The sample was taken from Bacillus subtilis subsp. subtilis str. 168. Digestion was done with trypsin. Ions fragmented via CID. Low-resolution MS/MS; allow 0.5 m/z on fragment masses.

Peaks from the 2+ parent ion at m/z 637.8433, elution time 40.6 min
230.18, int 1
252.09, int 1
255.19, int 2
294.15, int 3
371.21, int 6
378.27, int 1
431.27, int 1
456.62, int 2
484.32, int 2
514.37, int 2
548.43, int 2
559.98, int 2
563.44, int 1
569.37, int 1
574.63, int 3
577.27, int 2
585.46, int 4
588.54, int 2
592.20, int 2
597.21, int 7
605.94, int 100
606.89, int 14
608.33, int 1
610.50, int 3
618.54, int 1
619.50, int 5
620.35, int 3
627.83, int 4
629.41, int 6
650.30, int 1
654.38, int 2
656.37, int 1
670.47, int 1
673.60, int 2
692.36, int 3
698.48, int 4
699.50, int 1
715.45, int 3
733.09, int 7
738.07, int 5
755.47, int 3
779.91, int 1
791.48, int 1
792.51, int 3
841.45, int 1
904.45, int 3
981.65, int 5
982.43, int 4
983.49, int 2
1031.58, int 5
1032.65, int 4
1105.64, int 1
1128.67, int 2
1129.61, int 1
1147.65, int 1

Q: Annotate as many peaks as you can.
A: 294.15 [y(2)], 904.45 [y(8)], 371.21 [b(3)], 585.46 [b(5)], 698.48 [b(6)], 755.47 [b(7)], 981.65 [b(9)], 699.50 [b(6) iso1]

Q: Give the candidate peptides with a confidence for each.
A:
#1 RVDITLGPEM(ox)K | 99%

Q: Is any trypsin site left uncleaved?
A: The count is 1, after R1.

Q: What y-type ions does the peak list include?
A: y2 and y8.